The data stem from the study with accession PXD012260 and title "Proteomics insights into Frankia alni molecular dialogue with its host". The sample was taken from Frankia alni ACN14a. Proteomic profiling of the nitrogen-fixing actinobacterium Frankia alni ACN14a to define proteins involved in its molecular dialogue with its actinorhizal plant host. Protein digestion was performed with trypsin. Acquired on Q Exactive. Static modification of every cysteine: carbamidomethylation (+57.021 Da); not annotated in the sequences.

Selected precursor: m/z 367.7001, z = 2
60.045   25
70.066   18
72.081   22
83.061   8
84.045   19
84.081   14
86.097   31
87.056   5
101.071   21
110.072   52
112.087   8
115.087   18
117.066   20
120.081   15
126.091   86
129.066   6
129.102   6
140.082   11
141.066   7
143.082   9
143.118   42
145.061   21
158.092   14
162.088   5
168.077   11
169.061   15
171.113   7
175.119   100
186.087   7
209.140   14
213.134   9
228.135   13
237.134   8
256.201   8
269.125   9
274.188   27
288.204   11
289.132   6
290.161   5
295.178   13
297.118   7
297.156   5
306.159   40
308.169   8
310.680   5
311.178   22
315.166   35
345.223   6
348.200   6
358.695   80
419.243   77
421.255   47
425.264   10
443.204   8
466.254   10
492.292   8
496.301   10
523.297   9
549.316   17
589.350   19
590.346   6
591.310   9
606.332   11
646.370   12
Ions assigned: y1 at 175.12, precursor-H2O^2 at 358.70, y3 at 421.26, y2 at 274.19, imm(V) at 72.08, a1 at 101.07, imm(Q-NH3) at 84.05, y5 at 549.32, imm(F) at 120.08, b2-NH3 at 169.06, a2 at 158.09, b2-H2O at 168.08, y6 at 606.33, b5-H2O at 443.20, imm(R-NH3) at 112.09, y4 at 492.29, b4-NH3 at 297.12, b2 at 186.09
Top candidate: QGGAFVR
Confidence: 99%
Modified residues: none
Backbone bonds with an ion: 6 of 6
Species: Frankia alni
Neutral mass: 733.386 Da